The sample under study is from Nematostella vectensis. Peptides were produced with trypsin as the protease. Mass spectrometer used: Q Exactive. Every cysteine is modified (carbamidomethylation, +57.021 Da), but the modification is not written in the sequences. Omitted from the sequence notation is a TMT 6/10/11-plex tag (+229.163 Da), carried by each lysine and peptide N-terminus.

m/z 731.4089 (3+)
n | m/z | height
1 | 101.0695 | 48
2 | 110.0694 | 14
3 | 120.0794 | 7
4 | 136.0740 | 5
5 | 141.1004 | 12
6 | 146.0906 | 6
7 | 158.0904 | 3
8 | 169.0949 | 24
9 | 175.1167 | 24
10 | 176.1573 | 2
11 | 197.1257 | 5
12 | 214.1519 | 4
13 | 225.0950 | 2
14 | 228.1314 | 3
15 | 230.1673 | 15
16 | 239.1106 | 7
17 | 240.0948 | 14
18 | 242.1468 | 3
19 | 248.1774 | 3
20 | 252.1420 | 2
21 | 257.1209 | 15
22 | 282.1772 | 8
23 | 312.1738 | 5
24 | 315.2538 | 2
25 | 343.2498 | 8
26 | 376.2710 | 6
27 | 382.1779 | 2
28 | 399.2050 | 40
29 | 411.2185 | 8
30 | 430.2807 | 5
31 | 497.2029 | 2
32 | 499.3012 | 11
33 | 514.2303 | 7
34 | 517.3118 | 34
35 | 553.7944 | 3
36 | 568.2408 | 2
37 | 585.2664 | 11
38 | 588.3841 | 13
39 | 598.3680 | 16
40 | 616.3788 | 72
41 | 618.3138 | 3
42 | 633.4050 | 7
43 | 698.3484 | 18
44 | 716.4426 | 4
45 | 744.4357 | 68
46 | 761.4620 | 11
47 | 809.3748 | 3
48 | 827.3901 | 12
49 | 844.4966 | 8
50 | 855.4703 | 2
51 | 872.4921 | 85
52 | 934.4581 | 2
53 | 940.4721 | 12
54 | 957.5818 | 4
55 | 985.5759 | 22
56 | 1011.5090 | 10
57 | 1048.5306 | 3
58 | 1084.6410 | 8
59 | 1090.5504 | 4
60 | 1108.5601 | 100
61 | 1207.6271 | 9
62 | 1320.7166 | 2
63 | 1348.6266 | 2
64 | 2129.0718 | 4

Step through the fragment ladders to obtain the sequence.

The precursor ion at m/z 731.4089 carries charge 3+, so its neutral mass is 2191.205 Da.

y fragments, read from the C-terminus, starting with one water and one proton (19.018):
y1 175.1167: +156.0989 = R
y2 312.1738: +137.0571 = H
y3 399.2050: +87.0312 = S
y4 514.2303: +115.0253 = maybe D
y5 585.2664: +71.0361 = A
y6 698.3484: +113.0820 = L/I
y7 827.3901: +129.0417 = E
y8 940.4721: +113.0820 = L/I
y9 1011.5090: +71.0369 = A
y10 1108.5601: +97.0511 = P
y11 1207.6271: +99.0670 = V
y12 1320.7166: +113.0895 = L/I
Last y -> MH+ (whole peptide): 871.50 = an unresolved gap

Reading from the N-terminal end, the b series starts at a proton (1.007):
b1 343.2498: +342.2425 = L/I with the terminal +229.16
b2 430.2807: +87.0309 = S
b3 517.3118: +87.0311 = S
b4 616.3788: +99.0670 = V
b5 744.4357: +128.0569 = Q
b6 872.4921: +128.0564 = Q
b7 985.5759: +113.0838 = L/I
b8 1084.6410: +99.0651 = V

Combined: LSSVQQLVPALELA<gap 115.0253>SHR. These steps give only the mass of each gap. I and L are not distinguished.

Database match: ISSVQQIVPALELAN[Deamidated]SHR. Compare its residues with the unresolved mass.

N[Deamidated] accounts for the 115.0253 gap (calc. 115.027).
Total: 2191.216 Da calculated, 2191.205 Da from the precursor.

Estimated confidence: 99%
Fragment annotation: imm. Q (101.0695) | imm. H (110.0694) | int(PA-CO) (141.1004) | y1-NH3 (158.0904) | int(PA) (169.0949) | y1 (175.1167) | int(VP) (197.1257) | int(QI-CO) (214.1519) | int(SH) (225.0950) | int(VQ) (228.1314) | intact tag (230.1673) | int(QI) (242.1468) | int(QQ) (257.1209) | int(PAL) (282.1772) | y2 (312.1738) | a1 (315.2538) | b1 (343.2498) | y3-NH3 (382.1779) | y3 (399.2050) | int(PALE) (411.2185) | b2 (430.2807) | y4-NH3 (497.2029) | b3-H2O (499.3012) | y4 (514.2303) | b3 (517.3118) | y5-NH3 (568.2408) | y5 (585.2664) | a4 (588.3841) | b4-H2O (598.3680) | b4 (616.3788) | y6 (698.3484) | a5 (716.4426) | b5 (744.4357) | y7-H2O (809.3748) | y7 (827.3901) | a6 (844.4966) | b6-NH3 (855.4703) | b6 (872.4921) | y8 (940.4721) | a7 (957.5818) | b7 (985.5759) | y9 (1011.5090) | b8 (1084.6410) | y10-H2O (1090.5504) | y10 (1108.5601) | y11 (1207.6271) | y12 (1320.7166)